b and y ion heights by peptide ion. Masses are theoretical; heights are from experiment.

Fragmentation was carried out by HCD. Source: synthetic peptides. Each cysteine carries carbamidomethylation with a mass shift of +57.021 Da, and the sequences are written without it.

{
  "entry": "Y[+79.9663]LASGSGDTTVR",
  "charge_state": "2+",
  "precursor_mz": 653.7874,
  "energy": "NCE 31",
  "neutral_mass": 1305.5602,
  "mz_values": [175.1190, 274.1874, 357.1210, 368.1852, 375.2350, 396.6960, 428.1581, 440.2120, 475.7305, 476.2827, 515.1901, 572.2116, 591.3097, 648.3311, 735.3632, 792.3846, 879.4166, 950.4537, 1063.5378],
  "intensity_values": [7, 2, 60, 1, 4, 1, 14, 2, 1, 16, 3, 1, 4, 19, 18, 63, 100, 91, 1],
  "annotation": ["y1", "y2", "b2", "y7++", "y3", "y8++", "b3", "y9++", "y10++", "y4", "b4", "b5", "y5", "y6", "y7", "y8", "y9", "y10", "y11"]
}

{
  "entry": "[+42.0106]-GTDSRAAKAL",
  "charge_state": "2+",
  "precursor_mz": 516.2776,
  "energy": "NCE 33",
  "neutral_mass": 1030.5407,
  "mz_values": [132.1019, 201.0870, 203.1390, 316.1139, 331.2340, 358.7243, 402.2711, 415.2118, 416.2378, 450.7303, 466.7616, 559.2471, 630.2842, 701.3213, 716.4413, 829.4163, 831.4683, 900.4534],
  "intensity_values": [23, 7, 35, 2, 10, 18, 2, 2, 2, 100, 4, 9, 10, 61, 5, 53, 9, 6],
  "annotation": ["y1", "b2", "y2", "b3", "y3", "y7++", "y4", "b8++", "y8++", "b9++", "y9++", "b5", "b6", "b7", "y7", "b8", "y8", "b9"]
}

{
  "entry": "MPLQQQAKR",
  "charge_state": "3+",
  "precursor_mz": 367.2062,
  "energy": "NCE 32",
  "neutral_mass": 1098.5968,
  "mz_values": [175.1190, 303.2139, 342.1846, 374.2510, 379.7170, 436.2591, 484.7854, 502.3096, 630.3682, 758.4268, 871.5108],
  "intensity_values": [100, 28, 4, 29, 23, 36, 29, 42, 79, 100, 42],
  "annotation": ["y1", "y2", "b3", "y3", "y6++", "y7++", "y8++", "y4", "y5", "y6", "y7"]
}

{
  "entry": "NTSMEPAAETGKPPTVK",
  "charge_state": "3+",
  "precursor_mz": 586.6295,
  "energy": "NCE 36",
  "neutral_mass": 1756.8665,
  "mz_values": [147.1128, 216.0979, 246.1812, 303.1299, 347.2289, 414.2529, 444.2816, 478.7742, 514.2928, 541.3344, 549.8113, 598.3377, 662.8590, 669.4294, 726.4509, 728.3792, 771.8953, 827.4985, 956.5411, 1027.5782, 1098.6154, 1195.6681, 1324.7107],
  "intensity_values": [13, 33, 5, 3, 2, 6, 9, 3, 11, 100, 9, 51, 2, 5, 19, 1, 1, 29, 18, 16, 10, 15, 1],
  "annotation": ["y1", "b2", "y2", "b3", "y3", "y8++", "y4", "y9++", "y10++", "y5", "y11++", "y12++", "y13++", "y6", "y7", "y14++", "y15++", "y8", "y9", "y10", "y11", "y12", "y13"]
}

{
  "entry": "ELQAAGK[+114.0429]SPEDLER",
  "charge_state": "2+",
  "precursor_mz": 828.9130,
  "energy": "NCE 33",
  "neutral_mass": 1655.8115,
  "mz_values": [175.1190, 243.1339, 304.1616, 371.1925, 417.2456, 442.2296, 513.2667, 532.2725, 544.2725, 572.7833, 661.3151, 758.3679, 845.4000, 1087.5378, 1144.5593, 1215.5964, 1286.6335, 1414.6921],
  "intensity_values": [14, 6, 3, 25, 28, 15, 5, 13, 2, 2, 2, 65, 80, 18, 100, 67, 49, 5],
  "annotation": ["y1", "b2", "y2", "b3", "y3", "b4", "b5", "y4", "y8++", "y9++", "y5", "y6", "y7", "y8", "y9", "y10", "y11", "y12"]
}

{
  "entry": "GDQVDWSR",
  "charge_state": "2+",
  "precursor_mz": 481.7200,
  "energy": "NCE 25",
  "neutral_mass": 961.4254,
  "mz_values": [173.0557, 175.1190, 262.1510, 282.1323, 301.1143, 395.6957, 400.1827, 448.2303, 453.2092, 515.2096, 563.2573, 662.3256, 701.2889, 790.3842],
  "intensity_values": [19, 5, 18, 3, 41, 12, 8, 29, 2, 2, 100, 66, 1, 15],
  "annotation": ["b2", "y1", "y2", "y4++", "b3", "y6++", "b4", "y3", "y7++", "b5", "y4", "y5", "b6", "y6"]
}

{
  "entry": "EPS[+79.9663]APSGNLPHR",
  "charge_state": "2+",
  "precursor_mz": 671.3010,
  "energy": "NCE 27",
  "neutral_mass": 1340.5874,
  "mz_values": [175.1190, 227.1026, 312.1779, 409.2306, 522.3147, 558.2533, 606.7797, 636.3576, 693.3791, 877.4639, 1115.4994],
  "intensity_values": [19, 4, 10, 100, 15, 11, 12, 4, 21, 4, 8],
  "annotation": ["y1", "b2", "y2", "y3", "y4", "y10++", "y11++", "y5", "y6", "y8", "y10"]
}

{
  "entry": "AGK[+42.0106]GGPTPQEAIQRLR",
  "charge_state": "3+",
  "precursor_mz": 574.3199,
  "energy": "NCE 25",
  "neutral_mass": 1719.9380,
  "mz_values": [299.1714, 356.1928, 413.2143, 555.8226, 654.8727, 683.3835, 711.8942, 796.9470, 825.4577],
  "intensity_values": [17, 2, 2, 3, 15, 21, 100, 3, 1],
  "annotation": ["b3", "b4", "b5", "y9++", "y11++", "y12++", "y13++", "y14++", "y15++"]
}

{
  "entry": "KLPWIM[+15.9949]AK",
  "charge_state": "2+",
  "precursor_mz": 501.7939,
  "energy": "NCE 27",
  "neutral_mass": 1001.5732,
  "mz_values": [147.1128, 242.1863, 365.1853, 381.2044, 437.7464, 478.2694, 664.3487, 761.4014, 856.4750, 874.4855],
  "intensity_values": [2, 21, 3, 59, 5, 5, 5, 100, 1, 11],
  "annotation": ["y1", "b2", "y3", "y6++", "y7++", "y4", "y5", "y6", "b7", "y7"]
}

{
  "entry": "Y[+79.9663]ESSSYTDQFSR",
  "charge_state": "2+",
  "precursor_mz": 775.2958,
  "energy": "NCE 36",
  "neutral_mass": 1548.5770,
  "mz_values": [175.1190, 262.1510, 373.0795, 409.2194, 458.7116, 460.1116, 537.2780, 652.3049, 753.3526, 916.4159, 1003.4479, 1090.4800, 1177.5120, 1306.5546],
  "intensity_values": [29, 28, 78, 28, 1, 25, 100, 43, 86, 70, 83, 62, 100, 1],
  "annotation": ["y1", "y2", "b2", "y3", "y7++", "b3", "y4", "y5", "y6", "y7", "y8", "y9", "y10", "y11"]
}

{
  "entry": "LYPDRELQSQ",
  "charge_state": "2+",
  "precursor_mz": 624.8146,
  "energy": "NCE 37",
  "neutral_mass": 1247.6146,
  "mz_values": [147.0764, 234.1084, 277.1547, 486.7409, 760.3948, 774.3781, 875.4218, 887.4622, 972.4745, 1015.5208, 1135.5378],
  "intensity_values": [19, 20, 2, 2, 11, 4, 7, 3, 100, 5, 2],
  "annotation": ["y1", "y2", "b2", "y8++", "y6", "b6", "y7", "b7", "y8", "b8", "y9"]
}

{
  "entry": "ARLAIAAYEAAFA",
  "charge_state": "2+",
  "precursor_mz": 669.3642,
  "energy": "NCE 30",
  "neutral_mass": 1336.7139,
  "mz_values": [237.1234, 308.1605, 334.2161, 379.1976, 412.2667, 415.7478, 480.2691, 515.7877, 525.3508, 551.3062, 596.3879, 667.4250, 830.4883, 959.5309, 1030.5680, 1101.6051],
  "intensity_values": [76, 5, 3, 2, 1, 21, 100, 42, 10, 4, 12, 33, 26, 34, 29, 91],
  "annotation": ["y2", "y3", "b7++", "y4", "b4", "b8++", "b9++", "b10++", "b5", "b11++", "b6", "b7", "b8", "b9", "b10", "b11"]
}

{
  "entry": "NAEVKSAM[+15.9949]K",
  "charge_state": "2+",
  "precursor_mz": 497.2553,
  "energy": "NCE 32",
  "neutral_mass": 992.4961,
  "mz_values": [147.1128, 186.0873, 294.1482, 315.1299, 340.1940, 365.1853, 404.7153, 414.1983, 440.2339, 452.2173, 580.3123, 679.3807, 700.3624, 808.4233, 847.3978],
  "intensity_values": [100, 88, 19, 67, 12, 12, 20, 12, 62, 45, 64, 51, 13, 69, 10],
  "annotation": ["y1", "b2", "y2", "b3", "y6++", "y3", "y7++", "b4", "y8++", "y4", "y5", "y6", "b7", "y7", "b8"]
}